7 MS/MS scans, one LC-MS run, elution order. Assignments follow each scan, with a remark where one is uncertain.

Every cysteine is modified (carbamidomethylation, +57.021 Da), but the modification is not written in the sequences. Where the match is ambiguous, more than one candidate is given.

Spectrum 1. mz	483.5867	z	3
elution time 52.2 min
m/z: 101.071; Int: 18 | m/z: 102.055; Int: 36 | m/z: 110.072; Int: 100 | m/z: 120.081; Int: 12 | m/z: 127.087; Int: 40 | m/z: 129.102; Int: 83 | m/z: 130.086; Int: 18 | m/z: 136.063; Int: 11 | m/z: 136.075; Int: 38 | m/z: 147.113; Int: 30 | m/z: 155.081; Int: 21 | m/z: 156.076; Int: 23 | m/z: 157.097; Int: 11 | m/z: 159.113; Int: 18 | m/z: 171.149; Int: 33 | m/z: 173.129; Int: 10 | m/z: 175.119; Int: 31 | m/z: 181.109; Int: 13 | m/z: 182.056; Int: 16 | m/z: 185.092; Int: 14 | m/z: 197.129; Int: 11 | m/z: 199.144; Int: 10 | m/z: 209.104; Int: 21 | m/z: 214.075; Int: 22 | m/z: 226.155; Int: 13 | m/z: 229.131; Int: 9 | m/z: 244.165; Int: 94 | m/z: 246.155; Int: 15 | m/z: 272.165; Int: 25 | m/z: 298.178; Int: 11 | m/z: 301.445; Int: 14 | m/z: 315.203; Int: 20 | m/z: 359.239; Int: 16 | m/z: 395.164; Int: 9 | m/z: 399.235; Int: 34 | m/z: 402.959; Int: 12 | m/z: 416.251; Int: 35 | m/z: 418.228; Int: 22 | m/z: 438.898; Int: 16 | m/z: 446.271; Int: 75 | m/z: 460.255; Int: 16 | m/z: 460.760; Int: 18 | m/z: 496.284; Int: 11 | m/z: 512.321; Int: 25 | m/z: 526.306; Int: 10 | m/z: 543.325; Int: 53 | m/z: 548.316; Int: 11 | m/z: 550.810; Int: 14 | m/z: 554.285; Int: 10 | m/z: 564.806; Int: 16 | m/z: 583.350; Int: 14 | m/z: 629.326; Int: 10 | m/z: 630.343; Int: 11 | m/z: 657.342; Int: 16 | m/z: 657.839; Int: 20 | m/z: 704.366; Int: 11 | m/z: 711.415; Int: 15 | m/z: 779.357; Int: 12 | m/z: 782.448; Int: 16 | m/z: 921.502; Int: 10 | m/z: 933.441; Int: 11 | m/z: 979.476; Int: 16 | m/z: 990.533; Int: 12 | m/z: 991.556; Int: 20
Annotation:
102.055: E immonium
127.087: a2+
129.102: y1-H2O+
130.086: y1-NH3+
136.075: Y immonium
147.113: y1+
155.081: b2+
226.155: y2-H2O+
244.165: y2+
298.178: y3-NH3+
315.203: y3+
416.251: y4+
526.306: b6+
554.285: y10++
630.343: y6+
933.441: b9+
979.476: y9+
Match: GPSVKGEYDVTAPK selected as M+1
Probability correct: 99%
Next best: n/a

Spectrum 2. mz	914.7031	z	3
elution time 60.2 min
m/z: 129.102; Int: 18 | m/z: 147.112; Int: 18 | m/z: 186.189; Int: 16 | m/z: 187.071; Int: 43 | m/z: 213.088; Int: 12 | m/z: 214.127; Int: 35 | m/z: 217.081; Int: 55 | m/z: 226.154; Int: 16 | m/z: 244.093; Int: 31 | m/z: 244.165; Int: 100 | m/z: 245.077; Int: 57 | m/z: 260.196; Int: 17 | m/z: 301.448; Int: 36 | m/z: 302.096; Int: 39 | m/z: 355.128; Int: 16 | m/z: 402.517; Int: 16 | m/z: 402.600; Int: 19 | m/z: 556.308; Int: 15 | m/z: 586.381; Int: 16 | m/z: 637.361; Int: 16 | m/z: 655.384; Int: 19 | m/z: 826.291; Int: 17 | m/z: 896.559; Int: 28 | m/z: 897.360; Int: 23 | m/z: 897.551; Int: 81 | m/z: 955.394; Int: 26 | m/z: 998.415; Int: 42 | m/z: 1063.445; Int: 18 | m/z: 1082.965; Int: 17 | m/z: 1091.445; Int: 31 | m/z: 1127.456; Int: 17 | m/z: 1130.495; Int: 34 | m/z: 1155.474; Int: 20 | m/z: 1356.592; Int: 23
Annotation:
129.102: y1-H2O+
147.112: y1+
187.071: internal EG
217.081: a2+
226.154: y2-H2O+
244.093: internal GEG
244.165: y2+
245.077: b2+
302.096: b3+
998.415: y20++
1091.445: y22++
1155.474: y24++
1356.592: y13+
Match: DEGEGAGESDGAGDHPEPGQEMGDATPK selected as M+2
Probability correct: 90%
Next best: n/a

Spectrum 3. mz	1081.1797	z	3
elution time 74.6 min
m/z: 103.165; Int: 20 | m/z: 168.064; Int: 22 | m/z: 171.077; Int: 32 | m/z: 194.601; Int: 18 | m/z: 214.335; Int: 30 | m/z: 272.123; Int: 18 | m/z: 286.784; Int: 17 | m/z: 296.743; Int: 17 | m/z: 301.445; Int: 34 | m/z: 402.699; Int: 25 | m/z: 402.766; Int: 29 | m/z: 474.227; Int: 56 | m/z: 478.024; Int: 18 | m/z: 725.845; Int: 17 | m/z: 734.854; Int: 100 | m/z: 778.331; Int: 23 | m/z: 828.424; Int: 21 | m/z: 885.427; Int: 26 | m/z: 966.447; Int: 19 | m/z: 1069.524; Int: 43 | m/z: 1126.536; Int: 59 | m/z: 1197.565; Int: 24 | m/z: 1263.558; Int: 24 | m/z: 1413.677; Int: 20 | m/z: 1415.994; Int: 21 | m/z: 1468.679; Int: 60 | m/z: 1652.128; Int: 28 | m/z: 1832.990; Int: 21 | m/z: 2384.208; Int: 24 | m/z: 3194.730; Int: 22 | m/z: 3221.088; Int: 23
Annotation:
171.077: internal P[Oxidation]G
272.123: internal P[Oxidation]GT
474.227: y4+
725.845: y16-H2O++
734.854: y16++
778.331: b9+
828.424: y8+
885.427: y9+
1069.524: y11+
1126.536: y12+
1197.565: y13+
1263.558: b14+
1468.679: y16+
Match: GPSGPP[Oxidation]GPDGNKGEP[Oxidation]GVLGAP[Oxidation]GTAGPSGPSGLP[Oxidation]GER
Probability correct: 25%
Next best: GP[Oxidation]SGPPGPDGNKGEP[Oxidation]GVLGAP[Oxidation]GTAGPSGPSGLP[Oxidation]GER, probability 5%
The peaks do not settle the modification site.

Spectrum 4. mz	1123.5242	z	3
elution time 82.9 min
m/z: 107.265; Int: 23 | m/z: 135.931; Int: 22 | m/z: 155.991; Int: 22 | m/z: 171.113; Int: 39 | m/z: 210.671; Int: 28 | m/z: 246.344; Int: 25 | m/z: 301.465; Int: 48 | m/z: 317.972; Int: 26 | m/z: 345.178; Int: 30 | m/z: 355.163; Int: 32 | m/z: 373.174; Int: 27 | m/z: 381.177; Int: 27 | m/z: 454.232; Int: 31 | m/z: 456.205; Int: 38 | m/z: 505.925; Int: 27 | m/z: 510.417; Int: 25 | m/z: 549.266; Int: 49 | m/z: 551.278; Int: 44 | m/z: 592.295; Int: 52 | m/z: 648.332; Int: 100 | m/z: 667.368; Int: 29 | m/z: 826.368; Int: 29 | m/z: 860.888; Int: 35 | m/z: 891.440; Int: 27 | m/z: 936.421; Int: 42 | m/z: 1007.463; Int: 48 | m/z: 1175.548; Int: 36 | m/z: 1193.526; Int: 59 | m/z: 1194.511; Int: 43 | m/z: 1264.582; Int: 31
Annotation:
171.113: b2+
355.163: internal PQE
373.174: internal AETA
454.232: b5-H2O+
456.205: internal PTEQ
549.266: internal PPPQE
551.278: b6-H2O+
592.295: y6+
648.332: b7-H2O+
891.440: b9+
936.421: y9+
1007.463: y10+
1193.526: y12+
1264.582: y13+
Match: VAETAPPPQEVPAETEPTEQAADASEQAADTSK selected as M+3
Probability correct: 55%
Next best: n/a

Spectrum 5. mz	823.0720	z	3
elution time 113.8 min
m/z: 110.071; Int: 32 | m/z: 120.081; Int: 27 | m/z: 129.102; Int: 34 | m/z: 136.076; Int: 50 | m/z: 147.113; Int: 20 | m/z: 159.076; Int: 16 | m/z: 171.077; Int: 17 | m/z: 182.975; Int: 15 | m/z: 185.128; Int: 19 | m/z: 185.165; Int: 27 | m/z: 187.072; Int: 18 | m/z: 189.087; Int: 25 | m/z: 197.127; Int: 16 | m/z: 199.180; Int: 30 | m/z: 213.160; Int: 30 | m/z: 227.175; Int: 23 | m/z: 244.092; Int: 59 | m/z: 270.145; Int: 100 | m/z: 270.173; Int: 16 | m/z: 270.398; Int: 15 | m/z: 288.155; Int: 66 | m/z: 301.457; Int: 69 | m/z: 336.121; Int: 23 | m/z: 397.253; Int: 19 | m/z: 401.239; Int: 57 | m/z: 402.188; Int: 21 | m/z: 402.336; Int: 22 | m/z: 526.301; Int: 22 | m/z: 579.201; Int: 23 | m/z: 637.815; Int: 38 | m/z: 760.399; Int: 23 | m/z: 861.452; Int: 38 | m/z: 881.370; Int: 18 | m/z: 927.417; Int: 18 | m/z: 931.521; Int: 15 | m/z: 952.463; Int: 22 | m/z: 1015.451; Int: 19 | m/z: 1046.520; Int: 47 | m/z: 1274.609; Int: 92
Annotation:
110.071: H immonium
120.081: F immonium
129.102: y1-H2O+
136.076: Y immonium
147.113: y1+
171.077: b2-H2O+
185.165: internal VL-CO
189.087: b2+
199.180: internal LI-CO
213.160: internal VL
227.175: internal LI
244.092: internal DQ
270.145: b3-H2O+
288.155: b3+
336.121: internal YGD
397.253: y3+
401.239: b4+
526.301: y4+
637.815: y11++
760.399: y6+
861.452: y7+
1046.520: y9+
1274.609: y11+
Match: TSVLIVYGDQDPMGQTSFEHLK selected as M+2
Probability correct: 85%
Next best: TSVLIVYGDQ[Deamidated]DPMGQTSFEHLK selected as M+1, probability 5%
Either deamidation, or the instrument picked a heavier isotope.

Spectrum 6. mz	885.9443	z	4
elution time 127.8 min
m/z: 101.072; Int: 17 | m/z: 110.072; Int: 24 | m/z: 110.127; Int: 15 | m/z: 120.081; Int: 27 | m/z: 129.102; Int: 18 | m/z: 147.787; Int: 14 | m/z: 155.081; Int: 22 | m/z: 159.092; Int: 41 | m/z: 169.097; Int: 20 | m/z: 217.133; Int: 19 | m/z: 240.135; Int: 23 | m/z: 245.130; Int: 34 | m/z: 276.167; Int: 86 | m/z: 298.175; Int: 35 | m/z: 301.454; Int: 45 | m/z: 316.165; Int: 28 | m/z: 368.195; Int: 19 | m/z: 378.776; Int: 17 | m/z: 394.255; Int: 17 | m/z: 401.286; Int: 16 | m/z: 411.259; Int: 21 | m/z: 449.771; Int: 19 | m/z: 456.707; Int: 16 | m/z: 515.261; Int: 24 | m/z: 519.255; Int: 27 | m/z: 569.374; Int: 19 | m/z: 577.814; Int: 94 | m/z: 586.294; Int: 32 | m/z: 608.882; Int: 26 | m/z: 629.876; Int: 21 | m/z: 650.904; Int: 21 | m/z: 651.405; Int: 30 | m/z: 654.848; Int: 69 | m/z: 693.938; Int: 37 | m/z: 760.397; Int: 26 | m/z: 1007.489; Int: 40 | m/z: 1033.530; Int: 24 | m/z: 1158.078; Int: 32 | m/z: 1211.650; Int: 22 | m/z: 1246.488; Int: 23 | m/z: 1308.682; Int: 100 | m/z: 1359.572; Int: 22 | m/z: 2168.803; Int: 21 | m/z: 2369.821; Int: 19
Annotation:
101.072: Q immonium
110.072: H immonium
120.081: F immonium
155.081: internal PG
159.092: W immonium
169.097: internal PA
217.133: a2+
240.135: internal PAA
245.130: b2+
276.167: y2+
298.175: internal PSL
316.165: b3+
368.195: internal PAAQ
515.261: b5+
519.255: y5+
577.814: y12++
586.294: b6+
654.848: y14++
760.397: y8+
1158.078: y22++
1211.650: y13+
1308.682: y14+
Match: FPAAQAPDPSEIPKIETDHWPGPPSLAAVGADTR selected as M+2
Probability correct: 90%
Next best: n/a

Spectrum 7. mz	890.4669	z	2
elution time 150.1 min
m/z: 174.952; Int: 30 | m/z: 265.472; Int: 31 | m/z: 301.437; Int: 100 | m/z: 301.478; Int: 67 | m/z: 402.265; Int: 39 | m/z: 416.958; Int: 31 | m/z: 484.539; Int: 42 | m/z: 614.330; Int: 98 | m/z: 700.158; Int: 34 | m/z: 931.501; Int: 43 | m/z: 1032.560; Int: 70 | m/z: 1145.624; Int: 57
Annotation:
614.330: y6+
931.501: y9+
1032.560: y10+
1145.624: y11+
Match: TTTLSMLTGLFPPTSGR
Probability correct: 90%
Next best: n/a

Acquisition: Source organism: Sus scrofa domesticus. Protease: trypsin. Fragmentation: HCD; instrument: Q Exactive HF.